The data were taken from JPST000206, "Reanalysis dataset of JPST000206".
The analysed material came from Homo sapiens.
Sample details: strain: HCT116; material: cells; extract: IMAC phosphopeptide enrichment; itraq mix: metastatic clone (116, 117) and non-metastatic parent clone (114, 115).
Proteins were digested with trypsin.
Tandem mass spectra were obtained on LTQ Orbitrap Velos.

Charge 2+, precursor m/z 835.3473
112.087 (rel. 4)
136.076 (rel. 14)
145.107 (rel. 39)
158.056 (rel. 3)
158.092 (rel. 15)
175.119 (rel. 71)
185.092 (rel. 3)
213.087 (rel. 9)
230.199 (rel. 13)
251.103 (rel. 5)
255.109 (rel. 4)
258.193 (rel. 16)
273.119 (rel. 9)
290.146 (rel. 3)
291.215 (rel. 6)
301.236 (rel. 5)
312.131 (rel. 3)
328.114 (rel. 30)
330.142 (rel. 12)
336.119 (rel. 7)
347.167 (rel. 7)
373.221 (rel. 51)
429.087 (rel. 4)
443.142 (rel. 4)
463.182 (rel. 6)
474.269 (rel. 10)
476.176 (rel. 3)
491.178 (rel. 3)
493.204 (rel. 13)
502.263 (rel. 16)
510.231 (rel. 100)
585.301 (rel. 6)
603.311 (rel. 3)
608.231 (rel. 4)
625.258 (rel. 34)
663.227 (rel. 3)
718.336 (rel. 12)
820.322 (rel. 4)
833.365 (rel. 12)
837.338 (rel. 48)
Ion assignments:
ion	m/z
y1	175.119
y2	290.146
y3	347.167
y4	510.231
y5	625.258
y7	837.338
b1	258.193
b2	373.221
b3	502.263
b4	603.311
b5	718.336
b6	833.365
y1-NH3	158.092
y2-NH3	273.119
y3-NH3	330.142
y4-NH3	493.204
y5-NH3	608.231
b4-H2O	585.301
a1	230.199
a3	474.269
internal-DP-CO	185.092
internal-DP	213.087
internal-DDP	328.114
internal-DYG	336.119
internal-DDPD	443.142
internal-PDDY	491.178
internal-PDDYGD	663.227
R-NH3 immonium	112.087
Y immonium	136.076
Peptide: [iTRAQ4plex]-LDETDDPDDYGDR
Probability: 99%
Formula: C65[13C]3H100N17[15N]O31; Calculated monoisotopic mass: 1668.6873 Da; Error: -4.3 ppm; Matched intensity: 87%; Backbone bonds with an ion: 11 of 12; Protein match: Calpain-1 catalytic subunit (CAPN1, P07384); Organism: Homo sapiens; Order not shown by the fragments: P7-D8